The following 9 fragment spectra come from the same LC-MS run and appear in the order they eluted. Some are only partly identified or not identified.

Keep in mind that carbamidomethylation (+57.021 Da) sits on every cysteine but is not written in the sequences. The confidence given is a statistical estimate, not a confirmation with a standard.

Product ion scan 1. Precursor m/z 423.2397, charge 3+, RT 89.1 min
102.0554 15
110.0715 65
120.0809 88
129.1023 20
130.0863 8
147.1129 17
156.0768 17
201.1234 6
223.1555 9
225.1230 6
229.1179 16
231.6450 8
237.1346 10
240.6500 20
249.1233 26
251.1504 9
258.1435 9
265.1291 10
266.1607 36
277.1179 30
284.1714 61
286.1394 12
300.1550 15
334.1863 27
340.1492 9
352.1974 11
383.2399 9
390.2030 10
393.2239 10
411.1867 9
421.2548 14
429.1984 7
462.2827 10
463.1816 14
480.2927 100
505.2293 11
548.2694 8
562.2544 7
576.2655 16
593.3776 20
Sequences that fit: none found

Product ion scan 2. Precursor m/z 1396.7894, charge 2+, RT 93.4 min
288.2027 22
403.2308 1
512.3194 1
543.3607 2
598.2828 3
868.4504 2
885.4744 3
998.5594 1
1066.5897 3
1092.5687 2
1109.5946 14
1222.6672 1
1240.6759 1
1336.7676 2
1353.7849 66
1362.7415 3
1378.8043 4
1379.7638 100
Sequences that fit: no peptide assigned

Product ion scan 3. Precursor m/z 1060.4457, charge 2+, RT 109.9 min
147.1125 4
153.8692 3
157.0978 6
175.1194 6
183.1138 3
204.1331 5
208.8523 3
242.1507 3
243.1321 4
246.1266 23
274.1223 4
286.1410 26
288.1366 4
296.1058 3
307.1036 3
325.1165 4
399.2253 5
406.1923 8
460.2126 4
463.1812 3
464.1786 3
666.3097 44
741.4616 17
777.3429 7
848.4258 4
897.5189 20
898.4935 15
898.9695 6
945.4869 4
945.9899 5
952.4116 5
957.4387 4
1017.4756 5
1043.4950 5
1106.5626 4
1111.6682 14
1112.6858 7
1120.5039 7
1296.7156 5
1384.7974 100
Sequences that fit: no peptide assigned

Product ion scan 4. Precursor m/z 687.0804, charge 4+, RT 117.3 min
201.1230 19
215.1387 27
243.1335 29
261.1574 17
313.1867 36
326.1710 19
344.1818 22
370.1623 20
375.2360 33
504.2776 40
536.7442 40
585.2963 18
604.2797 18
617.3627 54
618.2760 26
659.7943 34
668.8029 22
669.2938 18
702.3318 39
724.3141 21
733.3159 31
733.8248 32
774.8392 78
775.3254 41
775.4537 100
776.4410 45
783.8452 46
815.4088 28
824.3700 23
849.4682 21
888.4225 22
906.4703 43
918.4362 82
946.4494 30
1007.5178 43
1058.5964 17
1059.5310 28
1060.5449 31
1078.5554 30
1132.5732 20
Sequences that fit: none found

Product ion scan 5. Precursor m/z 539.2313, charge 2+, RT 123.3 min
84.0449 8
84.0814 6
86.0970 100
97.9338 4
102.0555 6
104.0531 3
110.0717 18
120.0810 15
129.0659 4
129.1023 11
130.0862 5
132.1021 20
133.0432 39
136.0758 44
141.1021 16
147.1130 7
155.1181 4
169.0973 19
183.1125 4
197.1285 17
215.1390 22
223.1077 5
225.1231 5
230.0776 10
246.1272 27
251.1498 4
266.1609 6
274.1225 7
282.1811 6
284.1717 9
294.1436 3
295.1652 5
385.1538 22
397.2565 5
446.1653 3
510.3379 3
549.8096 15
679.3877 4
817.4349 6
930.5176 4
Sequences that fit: {"DNFSMTSYL": "35%"}
Fragment matches:
immonium L/I	86.0970
immonium M	104.0531
immonium F	120.0810
y1	132.1021
immonium Y	136.0758
b2	230.0776
y2	295.1652
b4-H2O	446.1653

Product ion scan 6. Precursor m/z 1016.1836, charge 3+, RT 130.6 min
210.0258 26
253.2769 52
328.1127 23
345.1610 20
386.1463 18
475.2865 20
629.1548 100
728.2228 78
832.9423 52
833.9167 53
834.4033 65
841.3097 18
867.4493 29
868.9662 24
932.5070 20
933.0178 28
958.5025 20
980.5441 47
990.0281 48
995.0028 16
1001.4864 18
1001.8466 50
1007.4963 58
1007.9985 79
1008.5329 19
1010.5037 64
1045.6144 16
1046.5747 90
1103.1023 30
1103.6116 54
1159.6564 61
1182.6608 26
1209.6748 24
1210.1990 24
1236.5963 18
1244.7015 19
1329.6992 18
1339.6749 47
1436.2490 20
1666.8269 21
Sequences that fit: no peptide assigned

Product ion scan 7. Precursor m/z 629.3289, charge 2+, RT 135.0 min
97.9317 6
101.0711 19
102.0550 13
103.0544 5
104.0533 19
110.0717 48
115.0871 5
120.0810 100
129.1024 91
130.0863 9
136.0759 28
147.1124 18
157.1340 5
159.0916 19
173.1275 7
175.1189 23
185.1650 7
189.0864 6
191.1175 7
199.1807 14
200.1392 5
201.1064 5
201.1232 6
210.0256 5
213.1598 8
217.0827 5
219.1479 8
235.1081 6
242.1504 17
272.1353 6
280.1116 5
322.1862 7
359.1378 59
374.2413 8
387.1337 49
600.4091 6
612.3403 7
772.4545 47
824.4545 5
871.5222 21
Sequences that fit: no reliable match

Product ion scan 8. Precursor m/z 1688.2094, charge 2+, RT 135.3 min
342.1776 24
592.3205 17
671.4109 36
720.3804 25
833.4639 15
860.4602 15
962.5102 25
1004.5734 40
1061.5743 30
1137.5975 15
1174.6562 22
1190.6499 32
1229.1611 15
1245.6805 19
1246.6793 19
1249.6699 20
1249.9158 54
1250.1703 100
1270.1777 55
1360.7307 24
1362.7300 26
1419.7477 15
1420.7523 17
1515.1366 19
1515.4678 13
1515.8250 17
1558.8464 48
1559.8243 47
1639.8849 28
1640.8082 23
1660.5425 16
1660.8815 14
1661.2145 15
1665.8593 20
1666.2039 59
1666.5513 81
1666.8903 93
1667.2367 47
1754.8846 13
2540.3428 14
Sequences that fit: unassigned

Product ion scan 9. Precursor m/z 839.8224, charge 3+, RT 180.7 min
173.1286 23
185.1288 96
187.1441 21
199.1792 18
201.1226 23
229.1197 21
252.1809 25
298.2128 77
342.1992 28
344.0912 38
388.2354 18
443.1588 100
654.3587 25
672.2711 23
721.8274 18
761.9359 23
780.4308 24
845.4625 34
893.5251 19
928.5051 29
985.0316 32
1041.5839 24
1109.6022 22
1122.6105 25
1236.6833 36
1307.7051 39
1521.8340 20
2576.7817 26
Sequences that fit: no reliable match

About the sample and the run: Origin (species): Nematostella vectensis. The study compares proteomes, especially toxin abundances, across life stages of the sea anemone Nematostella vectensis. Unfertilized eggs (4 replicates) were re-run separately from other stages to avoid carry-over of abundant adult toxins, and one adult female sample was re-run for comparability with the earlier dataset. Digest: trypsin. These are HCD spectra acquired on Q Exactive.